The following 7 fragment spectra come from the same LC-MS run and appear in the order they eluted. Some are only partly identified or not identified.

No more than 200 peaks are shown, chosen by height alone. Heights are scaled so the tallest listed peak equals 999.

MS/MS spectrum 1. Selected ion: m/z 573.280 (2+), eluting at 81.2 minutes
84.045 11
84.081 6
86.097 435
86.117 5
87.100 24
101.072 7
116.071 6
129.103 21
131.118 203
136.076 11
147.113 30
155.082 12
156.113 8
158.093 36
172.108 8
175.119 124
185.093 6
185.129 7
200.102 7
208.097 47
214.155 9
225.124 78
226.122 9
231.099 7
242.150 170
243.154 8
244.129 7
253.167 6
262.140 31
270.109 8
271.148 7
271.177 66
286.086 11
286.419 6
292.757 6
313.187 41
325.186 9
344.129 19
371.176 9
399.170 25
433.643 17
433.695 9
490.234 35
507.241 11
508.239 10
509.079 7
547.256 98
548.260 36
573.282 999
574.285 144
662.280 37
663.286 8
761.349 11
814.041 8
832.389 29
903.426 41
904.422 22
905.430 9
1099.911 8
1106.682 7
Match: LQAAVDGPMDK at M+1 0.90
Chemical formula: C48H81N13O17S; Monoisotopic mass: 1143.5594 Da; Residues the ladder does not order: L1-Q2, P8-M9
Peaks accounted for: 147.11 y1+, 262.14 y2+, 490.23 y4+, 547.26 y5+, 662.28 y6+, 761.35 y7+, 832.39 y8+, 903.43 y9+, 242.15 b2+, 313.19 b3+, 129.10 y1-H2O+, 244.13 y2-H2O+, 507.24 y10-H2O++, 225.12 b2-NH3+, 214.16 a2+, 155.08 int GP, 172.11 int QA-CO, 200.10 int QA, 270.11 int DGP, 344.13 int PMD, 84.05 immonium Q-NH3, 84.08 immonium K-NH3, 86.10 immonium L/I, 101.07 immonium Q, 87.10 immonium L/I iso1, 243.15 b2+ iso1, 548.26 y5+ iso1, 663.29 y6+ iso1, 904.42 y9+ iso1, 905.43 y9+ iso2

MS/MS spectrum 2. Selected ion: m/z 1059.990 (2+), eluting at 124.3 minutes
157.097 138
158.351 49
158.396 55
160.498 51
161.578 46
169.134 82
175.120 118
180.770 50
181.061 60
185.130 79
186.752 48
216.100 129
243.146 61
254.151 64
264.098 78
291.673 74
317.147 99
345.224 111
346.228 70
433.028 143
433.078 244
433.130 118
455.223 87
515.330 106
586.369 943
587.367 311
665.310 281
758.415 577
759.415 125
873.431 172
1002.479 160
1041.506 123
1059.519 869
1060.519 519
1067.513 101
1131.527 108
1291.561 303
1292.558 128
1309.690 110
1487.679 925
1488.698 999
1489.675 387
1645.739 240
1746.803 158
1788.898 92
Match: GVSQTGTPVC[+57.0215]EEDGDAGLGIR at M+1 0.90
Chemical formula: C85H140N26O35S; Monoisotopic mass: 2116.9695 Da; Residues the ladder does not order: G1-V2, S3-Q4, G6-T7, P8-V9, G14-D15, G17-L18, G19-I20
Peaks accounted for: 175.12 y1+, 345.22 y3+, 515.33 y5+, 586.37 y6+, 758.42 y8+, 873.43 y9+, 1002.48 y10+, 1131.53 y11+, 1291.56 y12+, 1487.68 y14+, 1645.74 y16+, 1746.80 y17+, 157.10 b2+, 455.22 b5-H2O+, 216.10 int SQ, 317.15 int SQT, 587.37 y6+ iso1, 759.42 y8+ iso1, 1292.56 y12+ iso1

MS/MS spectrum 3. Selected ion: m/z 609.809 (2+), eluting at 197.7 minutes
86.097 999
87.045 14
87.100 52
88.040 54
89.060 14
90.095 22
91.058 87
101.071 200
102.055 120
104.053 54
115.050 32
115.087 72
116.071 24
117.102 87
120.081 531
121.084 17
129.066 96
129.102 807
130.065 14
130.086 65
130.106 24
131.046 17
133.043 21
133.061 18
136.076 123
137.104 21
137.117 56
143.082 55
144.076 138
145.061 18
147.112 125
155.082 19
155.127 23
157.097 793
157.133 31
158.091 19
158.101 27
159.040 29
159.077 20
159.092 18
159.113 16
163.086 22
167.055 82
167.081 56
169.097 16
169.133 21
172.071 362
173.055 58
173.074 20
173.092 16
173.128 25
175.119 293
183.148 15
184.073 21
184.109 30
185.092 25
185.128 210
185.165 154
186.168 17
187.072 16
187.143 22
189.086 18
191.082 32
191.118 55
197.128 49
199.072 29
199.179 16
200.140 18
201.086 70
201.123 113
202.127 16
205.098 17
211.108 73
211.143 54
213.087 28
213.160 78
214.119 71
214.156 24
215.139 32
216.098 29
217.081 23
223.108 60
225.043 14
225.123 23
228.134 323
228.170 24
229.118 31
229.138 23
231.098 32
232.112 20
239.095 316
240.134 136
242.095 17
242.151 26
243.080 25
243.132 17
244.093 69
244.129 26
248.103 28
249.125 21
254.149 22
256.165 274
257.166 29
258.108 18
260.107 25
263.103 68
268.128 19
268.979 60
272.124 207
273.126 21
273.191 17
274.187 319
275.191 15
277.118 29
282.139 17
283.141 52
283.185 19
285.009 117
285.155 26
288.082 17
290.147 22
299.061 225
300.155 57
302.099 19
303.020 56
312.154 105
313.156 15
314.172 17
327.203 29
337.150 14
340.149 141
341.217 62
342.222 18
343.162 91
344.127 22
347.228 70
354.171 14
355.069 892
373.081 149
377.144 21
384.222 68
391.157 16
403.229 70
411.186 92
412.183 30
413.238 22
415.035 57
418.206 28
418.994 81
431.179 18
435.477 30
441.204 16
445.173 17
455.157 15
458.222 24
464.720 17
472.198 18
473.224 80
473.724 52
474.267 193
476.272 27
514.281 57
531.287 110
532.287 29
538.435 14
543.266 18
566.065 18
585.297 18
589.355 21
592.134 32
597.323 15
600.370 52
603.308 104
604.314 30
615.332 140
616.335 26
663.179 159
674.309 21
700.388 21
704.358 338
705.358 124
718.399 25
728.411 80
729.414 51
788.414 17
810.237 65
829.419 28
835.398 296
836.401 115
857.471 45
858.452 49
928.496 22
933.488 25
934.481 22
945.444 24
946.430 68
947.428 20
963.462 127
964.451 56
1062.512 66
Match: [+43.0058]-IVQMTEAEVR 0.99
Chemical formula: C50H87N15O18S; Monoisotopic mass: 1217.6074 Da; Residues the ladder does not order: none
Peaks accounted for: 175.12 y1+, 274.19 y2+, 403.23 y3+, 474.27 y4+, 603.31 y5+, 704.36 y6+, 835.40 y7+, 418.21 y7++, 963.46 y8+, 157.10 b1+, 256.17 b2+, 384.22 b3+, 158.09 y1-NH3+, 585.30 y5-H2O+, 946.43 y8-NH3+, 473.22 y8-H2O++, 129.10 a1+, 228.17 a2+, 300.16 int AEV, 431.18 int TEAE, 86.10 immonium L/I, 101.07 immonium Q, 102.06 immonium E, 104.05 immonium M, 87.10 immonium L/I iso1, 130.11 a1+ iso1, 158.10 b1+ iso1, 257.17 b2+ iso1, 275.19 y2+ iso1, 473.72 y8-H2O++ iso1, 604.31 y5+ iso1, 705.36 y6+ iso1, 836.40 y7+ iso1, 947.43 y8-NH3+ iso1

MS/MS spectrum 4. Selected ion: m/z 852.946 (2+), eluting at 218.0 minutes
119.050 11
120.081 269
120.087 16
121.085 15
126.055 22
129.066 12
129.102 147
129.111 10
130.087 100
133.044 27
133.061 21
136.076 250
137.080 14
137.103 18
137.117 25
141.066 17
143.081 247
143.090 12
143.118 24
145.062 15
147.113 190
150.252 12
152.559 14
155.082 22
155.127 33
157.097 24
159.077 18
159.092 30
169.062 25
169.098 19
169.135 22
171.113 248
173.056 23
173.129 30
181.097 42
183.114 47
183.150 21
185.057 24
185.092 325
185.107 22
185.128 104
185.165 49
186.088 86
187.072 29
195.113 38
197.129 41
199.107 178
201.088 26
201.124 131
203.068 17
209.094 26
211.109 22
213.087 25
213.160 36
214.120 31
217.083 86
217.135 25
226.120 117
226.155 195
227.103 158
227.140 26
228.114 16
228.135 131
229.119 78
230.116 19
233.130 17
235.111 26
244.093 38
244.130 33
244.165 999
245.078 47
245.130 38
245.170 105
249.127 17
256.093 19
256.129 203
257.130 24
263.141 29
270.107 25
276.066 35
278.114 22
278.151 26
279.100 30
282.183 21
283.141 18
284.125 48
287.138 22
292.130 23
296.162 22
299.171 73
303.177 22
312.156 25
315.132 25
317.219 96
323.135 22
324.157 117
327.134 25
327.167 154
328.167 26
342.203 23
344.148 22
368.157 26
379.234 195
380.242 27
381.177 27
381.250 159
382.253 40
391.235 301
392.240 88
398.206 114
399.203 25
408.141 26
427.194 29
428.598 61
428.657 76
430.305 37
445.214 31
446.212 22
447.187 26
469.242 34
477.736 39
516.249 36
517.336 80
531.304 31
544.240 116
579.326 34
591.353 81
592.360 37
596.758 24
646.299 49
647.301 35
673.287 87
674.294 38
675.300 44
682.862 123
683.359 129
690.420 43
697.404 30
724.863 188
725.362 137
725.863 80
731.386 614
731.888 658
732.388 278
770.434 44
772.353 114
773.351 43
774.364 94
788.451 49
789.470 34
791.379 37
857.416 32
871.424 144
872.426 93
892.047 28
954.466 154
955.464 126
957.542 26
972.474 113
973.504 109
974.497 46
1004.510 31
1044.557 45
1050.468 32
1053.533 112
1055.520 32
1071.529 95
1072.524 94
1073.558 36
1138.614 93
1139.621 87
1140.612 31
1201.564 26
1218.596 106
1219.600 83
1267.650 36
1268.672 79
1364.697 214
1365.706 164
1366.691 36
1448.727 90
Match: [+43.0058]-VTPPEGYEVVTVFPK 0.99
Chemical formula: C80H121N17O24; Monoisotopic mass: 1703.8770 Da; Residues the ladder does not order: G6-V9, T11-V12
Peaks accounted for: 147.11 y1+, 244.17 y2+, 391.24 y3+, 591.35 y5+, 690.42 y6+, 1138.61 y10+, 1267.65 y11+, 1364.70 y12+, 682.86 y12++, 731.39 y13++, 143.08 b1+, 244.13 b2+, 129.10 y1-H2O+, 130.09 y1-NH3+, 226.16 y2-H2O+, 227.14 y2-NH3+, 226.12 b2-H2O+, 278.15 int TPP-H2O, 284.13 int PEG, 296.16 int TPP, 324.16 int PPE, 381.18 int PPEG, 447.19 int PEGY, 544.24 int PPEGY, 673.29 int PPEGYE, 675.30 int PEGYEV, 120.08 immonium F, 136.08 immonium Y, 121.09 immonium F iso1, 137.08 immonium Y iso1, 245.17 y2+ iso1, 392.24 y3+ iso1, 592.36 y5+ iso1, 674.29 int PPEGYE iso1, 683.36 y12++ iso1, 731.89 y13++ iso1, 732.39 y13++ iso2, 1139.62 y10+ iso1, 1365.71 y12+ iso1

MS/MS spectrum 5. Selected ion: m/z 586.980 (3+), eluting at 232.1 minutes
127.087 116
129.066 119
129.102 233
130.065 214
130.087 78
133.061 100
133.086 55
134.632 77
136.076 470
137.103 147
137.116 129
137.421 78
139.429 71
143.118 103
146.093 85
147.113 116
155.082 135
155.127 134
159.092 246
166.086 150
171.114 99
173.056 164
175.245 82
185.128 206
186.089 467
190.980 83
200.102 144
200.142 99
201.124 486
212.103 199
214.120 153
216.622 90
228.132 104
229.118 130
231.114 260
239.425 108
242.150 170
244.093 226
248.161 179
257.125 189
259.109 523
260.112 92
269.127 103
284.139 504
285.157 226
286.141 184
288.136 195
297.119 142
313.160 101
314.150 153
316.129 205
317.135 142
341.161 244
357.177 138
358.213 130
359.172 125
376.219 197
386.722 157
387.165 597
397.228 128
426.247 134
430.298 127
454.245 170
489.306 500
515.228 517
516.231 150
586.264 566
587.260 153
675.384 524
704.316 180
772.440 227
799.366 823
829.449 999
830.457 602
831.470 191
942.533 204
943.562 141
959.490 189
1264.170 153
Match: Q[+0.9840]FGAQANVIGPWIQTK 0.30; alternatively QFGAQANVIGPWIQTK at M+1 0.30; alternatively QFGAQAN[+0.9840]VIGPWIQTK 0.25; alternatively QFGAQ[+0.9840]ANVIGPWIQTK 0.10
Peaks accounted for, taking the likeliest candidate: 147.11 y1+, 248.16 y2+, 376.22 y3+, 489.31 y4+, 675.38 y5+, 772.44 y6+, 386.72 y6++, 829.45 y7+, 942.53 y8+, 129.10 y1-H2O+, 130.09 y1-NH3+, 358.21 y3-H2O+, 259.11 b2-H2O+, 316.13 b3-H2O+, 387.17 b4-H2O+, 515.23 b5-H2O+, 799.37 b8-H2O+, 257.13 int GAQ, 285.16 int ANV, 341.16 int GPW, 454.25 int IGPW, 159.09 immonium W, 260.11 b2-H2O+ iso1, 516.23 b5-H2O+ iso1, 830.46 y7+ iso1

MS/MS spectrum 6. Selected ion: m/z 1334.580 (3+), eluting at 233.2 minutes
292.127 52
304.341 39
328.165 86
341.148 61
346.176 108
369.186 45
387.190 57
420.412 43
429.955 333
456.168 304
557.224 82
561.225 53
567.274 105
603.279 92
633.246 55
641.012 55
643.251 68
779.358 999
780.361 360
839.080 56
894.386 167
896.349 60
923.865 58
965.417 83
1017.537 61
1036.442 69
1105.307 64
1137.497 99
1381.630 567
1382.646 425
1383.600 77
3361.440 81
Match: EATPENDPNYFMNEPTFYTSDGVPFTAADPDYQEK at M+1 0.40; alternatively EATPEN[+0.9840]DPNYFMNEPTFYTSDGVPFTAADPDYQEK 0.15
A deamidated peptide is hard to tell from a heavier isotope of the unmodified one.
Peaks accounted for, taking the likeliest candidate: 567.27 y4+, 779.36 y6+, 894.39 y7+, 965.42 y8+, 1036.44 y9+, 1137.50 y10+, 1381.63 y12+, 387.19 y3-NH3+, 292.13 int YQ, 328.17 int PTF-H2O, 346.18 int PTF, 456.17 int PEND, 603.28 int PFTAAD, 633.25 int PDYQE, 780.36 y6+ iso1

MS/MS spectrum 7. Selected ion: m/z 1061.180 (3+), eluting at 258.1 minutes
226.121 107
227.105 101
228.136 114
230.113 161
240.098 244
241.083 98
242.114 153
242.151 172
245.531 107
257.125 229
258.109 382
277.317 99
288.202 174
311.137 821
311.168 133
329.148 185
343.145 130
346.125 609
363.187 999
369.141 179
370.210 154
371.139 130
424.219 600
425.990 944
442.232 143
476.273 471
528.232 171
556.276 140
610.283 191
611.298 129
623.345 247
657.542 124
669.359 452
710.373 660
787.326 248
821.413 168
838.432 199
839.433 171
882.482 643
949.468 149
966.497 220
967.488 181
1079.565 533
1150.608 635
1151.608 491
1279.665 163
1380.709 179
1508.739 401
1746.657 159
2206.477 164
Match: SEEMQTVQQEQLLQETQ[+0.9840]ALQQSFLSEK 0.55; alternatively SEEMQTVQQEQLLQETQALQQSFLSEK at M+1 0.10; alternatively SEEMQTVQ[+0.9840]QEQLLQETQALQQSFLSEK 0.05; alternatively SEEMQTVQQ[+0.9840]EQLLQETQALQQSFLSEK 0.05
Peaks accounted for, taking the likeliest candidate: 363.19 y3+, 476.27 y4+, 623.35 y5+, 710.37 y6+, 838.43 y7+, 966.50 y8+, 1079.57 y9+, 1150.61 y10+, 1279.67 y11+, 1380.71 y12+, 346.13 b3+, 821.41 y7-NH3+, 949.47 y8-NH3+, 787.33 b7-H2O+, 370.21 int LQQ, 442.23 int Q[+0.9840]ALQ, 839.43 y7+ iso1, 1151.61 y10+ iso1

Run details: The sample derives from Homo sapiens. Conditions of this sample: material: eutopic endometrial stromal cells; method: SILAC spike-in standard, Q Exactive LC-MS/MS. The peptides come from proteins digested with trypsin. MS/MS fragmentation: HCD.